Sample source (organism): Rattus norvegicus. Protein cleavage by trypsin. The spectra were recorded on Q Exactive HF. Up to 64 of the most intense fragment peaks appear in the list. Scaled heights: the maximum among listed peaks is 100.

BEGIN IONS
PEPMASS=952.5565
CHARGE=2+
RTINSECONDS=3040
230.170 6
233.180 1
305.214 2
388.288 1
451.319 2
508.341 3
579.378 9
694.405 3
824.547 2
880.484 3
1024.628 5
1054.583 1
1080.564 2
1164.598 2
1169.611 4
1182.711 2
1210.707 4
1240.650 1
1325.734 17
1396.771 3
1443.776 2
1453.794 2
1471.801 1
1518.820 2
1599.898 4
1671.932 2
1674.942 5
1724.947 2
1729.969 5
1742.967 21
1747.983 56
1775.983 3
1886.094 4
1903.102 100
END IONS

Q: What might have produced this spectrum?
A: [TMTpro]-SK[TMTpro]EAWDAGK[TMTpro] (almost certain)

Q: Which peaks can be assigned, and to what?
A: y1 (451.319), y2 (508.341), y3 (579.378), y4 (694.405), y5 (880.484), y7 (1080.564), b2 (824.547), b4 (1024.628), b5 (1210.707), b6 (1325.734), b7 (1396.771), b8 (1453.794), a5 (1182.711), whole tag (305.214)